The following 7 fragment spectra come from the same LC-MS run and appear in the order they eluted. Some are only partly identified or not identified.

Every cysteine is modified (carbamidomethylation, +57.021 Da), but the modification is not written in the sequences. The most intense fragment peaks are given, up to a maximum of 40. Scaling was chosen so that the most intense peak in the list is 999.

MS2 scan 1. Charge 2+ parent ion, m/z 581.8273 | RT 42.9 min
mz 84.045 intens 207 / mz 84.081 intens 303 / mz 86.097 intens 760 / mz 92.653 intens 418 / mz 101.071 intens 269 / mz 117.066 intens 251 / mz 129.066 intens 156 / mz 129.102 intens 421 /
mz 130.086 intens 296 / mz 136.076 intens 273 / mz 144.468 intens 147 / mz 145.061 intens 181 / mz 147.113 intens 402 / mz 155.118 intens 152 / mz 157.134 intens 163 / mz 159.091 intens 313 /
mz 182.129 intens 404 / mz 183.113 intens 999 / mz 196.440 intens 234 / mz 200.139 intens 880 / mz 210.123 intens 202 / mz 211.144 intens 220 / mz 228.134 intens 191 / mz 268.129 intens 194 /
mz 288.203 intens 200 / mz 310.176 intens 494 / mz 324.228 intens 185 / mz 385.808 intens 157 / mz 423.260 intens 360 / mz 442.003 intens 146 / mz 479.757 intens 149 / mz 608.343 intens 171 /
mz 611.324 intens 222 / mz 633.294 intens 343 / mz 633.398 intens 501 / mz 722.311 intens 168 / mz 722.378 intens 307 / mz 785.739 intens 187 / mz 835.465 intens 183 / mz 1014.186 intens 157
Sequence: QVGSGTPIIYK (0.99)
Molecular formula: C53H87N13O16
Bonds covered: 5 of 10
Protein's organism: Sparus aurata
Fragment matches: y1 at 147.113 | y2 at 310.176 | y3 at 423.260 | y5 at 633.398 | b2 at 228.134 | y1-H2O at 129.102 | y1-NH3 at 130.086 | b2-H2O at 210.123 | b3-NH3 at 268.129 | b8-H2O at 722.378 | b9-H2O at 835.465 | a1 at 101.071 | a2 at 200.139 | internal GS-CO at 117.066 | internal GS at 145.061 | internal PI at 211.144 | internal PII at 324.228 | imm. Q-NH3 at 84.045 | imm. K-NH3 at 84.081 | imm. L/I at 86.097 | imm. Y at 136.076

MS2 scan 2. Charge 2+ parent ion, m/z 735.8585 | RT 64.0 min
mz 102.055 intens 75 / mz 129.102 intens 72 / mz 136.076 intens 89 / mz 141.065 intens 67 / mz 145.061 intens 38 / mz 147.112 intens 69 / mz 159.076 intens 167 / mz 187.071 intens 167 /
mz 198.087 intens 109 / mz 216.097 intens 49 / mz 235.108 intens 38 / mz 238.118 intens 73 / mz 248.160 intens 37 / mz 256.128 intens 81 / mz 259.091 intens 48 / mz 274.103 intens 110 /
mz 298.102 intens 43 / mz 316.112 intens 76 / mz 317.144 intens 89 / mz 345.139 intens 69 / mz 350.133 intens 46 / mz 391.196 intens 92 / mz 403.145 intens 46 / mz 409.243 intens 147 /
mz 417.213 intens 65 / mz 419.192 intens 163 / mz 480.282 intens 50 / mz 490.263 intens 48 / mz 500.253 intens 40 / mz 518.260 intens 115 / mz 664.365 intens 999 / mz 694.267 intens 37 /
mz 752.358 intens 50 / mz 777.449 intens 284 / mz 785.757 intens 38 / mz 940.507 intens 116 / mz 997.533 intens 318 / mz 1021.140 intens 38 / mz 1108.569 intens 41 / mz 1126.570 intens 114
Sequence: ASGEEGYIPSAYVK (0.99)
Molecular formula: C66H99N15O23
Bonds covered: 10 of 13
Protein's organism: Sparus aurata
Fragment matches: y1 at 147.112 | y3 at 409.243 | y4 at 480.282 | y6 at 664.365 | y7 at 777.449 | y8 at 940.507 | y9 at 997.533 | y10 at 1126.570 | b2 at 159.076 | b3 at 216.097 | b4 at 345.139 | b7 at 694.267 | y1-H2O at 129.102 | y9-H2O++ at 490.263 | y10-H2O at 1108.569 | b2-H2O at 141.065 | b3-H2O at 198.087 | a4 at 317.144 | internal SG at 145.061 | internal GE at 187.071 | internal AY at 235.108 | internal PSA-H2O at 238.118 | internal PSA at 256.128 | internal EE at 259.091 | internal SGE at 274.103 | internal GEE-H2O at 298.102 | internal GEE at 316.112 | internal EGY at 350.133 | internal SGEE at 403.145 | internal PSAY at 419.192 | internal PSAYV at 518.260 | imm. E at 102.055 | imm. Y at 136.076

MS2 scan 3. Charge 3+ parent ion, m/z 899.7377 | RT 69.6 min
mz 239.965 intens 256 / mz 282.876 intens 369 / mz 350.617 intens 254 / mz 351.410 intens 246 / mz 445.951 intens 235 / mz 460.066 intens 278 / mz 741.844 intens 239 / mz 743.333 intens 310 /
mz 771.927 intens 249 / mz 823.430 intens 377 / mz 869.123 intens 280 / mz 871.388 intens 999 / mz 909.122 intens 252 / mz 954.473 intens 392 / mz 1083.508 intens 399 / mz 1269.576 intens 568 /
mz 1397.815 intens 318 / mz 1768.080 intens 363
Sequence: SSSSHSGLQPNSQMGEEMSQNSFIK (0.90)
Molecular formula: C109H173N33O43S2
Bonds covered: 6 of 24
Protein's organism: Sparus aurata
Fragment matches: y7 at 823.430 | y8 at 954.473 | y9 at 1083.508 | y11 at 1269.576 | b8 at 743.333 | b9 at 871.388

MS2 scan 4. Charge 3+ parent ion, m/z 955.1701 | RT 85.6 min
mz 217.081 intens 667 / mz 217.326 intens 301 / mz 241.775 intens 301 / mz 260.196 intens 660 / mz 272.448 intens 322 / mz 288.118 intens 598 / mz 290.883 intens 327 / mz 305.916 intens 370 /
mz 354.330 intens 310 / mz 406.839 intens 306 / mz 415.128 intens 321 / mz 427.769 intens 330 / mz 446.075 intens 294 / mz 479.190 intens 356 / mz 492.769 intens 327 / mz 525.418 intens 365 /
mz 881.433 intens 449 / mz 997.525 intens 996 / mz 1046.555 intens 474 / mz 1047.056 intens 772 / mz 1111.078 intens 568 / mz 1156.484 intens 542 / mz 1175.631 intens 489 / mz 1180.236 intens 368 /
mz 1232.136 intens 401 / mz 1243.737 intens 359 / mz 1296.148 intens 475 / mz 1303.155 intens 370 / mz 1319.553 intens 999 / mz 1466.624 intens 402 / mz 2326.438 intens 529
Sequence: SEALNKEVAVSTETLQTSRSEITEIK (0.60); or anything else (0.40)
Fragment matches: y2 at 260.196 | y19++ at 1046.555 | y20++ at 1111.078 | y22++ at 1232.136 | b2 at 217.081 | b3 at 288.118 | y19++ isotope at 1047.056

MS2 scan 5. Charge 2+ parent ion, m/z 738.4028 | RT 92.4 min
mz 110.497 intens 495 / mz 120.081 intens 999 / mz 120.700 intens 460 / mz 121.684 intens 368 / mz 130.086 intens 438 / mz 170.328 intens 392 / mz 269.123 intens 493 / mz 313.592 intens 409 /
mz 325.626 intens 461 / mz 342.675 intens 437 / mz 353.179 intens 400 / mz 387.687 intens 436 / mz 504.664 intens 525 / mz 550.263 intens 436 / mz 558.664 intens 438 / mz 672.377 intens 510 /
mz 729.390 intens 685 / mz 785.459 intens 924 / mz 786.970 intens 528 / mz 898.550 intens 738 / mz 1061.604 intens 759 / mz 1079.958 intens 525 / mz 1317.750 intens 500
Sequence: QGTQYLLQAAGLGR (0.90)
Molecular formula: C64H106N20O20
Bonds covered: 4 of 13
Protein's organism: Sparus aurata
Fragment matches: y7 at 672.377 | y8 at 785.459 | y9 at 898.550 | y10 at 1061.604 | b3-H2O at 269.123 | precursor-H2O++ at 729.390

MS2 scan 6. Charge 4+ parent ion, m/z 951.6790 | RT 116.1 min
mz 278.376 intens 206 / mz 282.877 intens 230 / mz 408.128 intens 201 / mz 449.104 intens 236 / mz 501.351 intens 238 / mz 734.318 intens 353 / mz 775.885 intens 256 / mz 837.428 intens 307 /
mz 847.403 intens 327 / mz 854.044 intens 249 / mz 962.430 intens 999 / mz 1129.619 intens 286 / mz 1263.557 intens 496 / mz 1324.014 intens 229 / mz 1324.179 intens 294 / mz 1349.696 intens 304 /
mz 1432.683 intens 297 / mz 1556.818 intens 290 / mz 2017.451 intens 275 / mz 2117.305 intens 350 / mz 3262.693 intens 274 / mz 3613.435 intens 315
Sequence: IHTVEAWDGKDGQLPEEEDYDLSDVDLDDDLEK (0.60); or anything else (0.40)
Fragment matches: y6 at 734.318 | y7 at 847.403 | y8 at 962.430 | y11 at 1263.557 | b7 at 837.428 | b14++ at 775.885

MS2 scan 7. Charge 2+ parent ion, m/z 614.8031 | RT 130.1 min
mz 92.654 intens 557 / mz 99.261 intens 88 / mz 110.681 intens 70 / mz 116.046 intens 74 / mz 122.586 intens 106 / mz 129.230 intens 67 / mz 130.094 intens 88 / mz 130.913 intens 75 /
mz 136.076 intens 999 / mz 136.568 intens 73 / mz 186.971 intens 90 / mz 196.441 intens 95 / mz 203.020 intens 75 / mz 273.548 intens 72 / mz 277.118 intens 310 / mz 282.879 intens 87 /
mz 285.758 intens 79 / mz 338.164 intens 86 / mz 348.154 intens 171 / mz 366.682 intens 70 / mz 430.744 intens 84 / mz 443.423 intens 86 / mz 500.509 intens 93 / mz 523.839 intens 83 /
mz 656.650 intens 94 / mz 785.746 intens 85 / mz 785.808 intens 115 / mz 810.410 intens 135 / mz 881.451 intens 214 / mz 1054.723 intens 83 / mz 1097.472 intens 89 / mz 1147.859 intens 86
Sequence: [Acetyl]-AYAAYWNSLK (0.90)
Molecular formula: C59H81N13O16
Bonds covered: 3 of 9
Protein's organism: Sparus aurata
Fragment matches: y6 at 810.410 | y7 at 881.451 | b2 at 277.118 | b3 at 348.154 | imm. Y at 136.076

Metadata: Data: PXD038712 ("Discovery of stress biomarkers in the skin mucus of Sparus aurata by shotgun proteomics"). The sample was prepared from Sparus aurata. Sample conditions: material: skin mucus; treatment: hypoxia. Protease: trypsin. Instrument for these spectra: Q Exactive.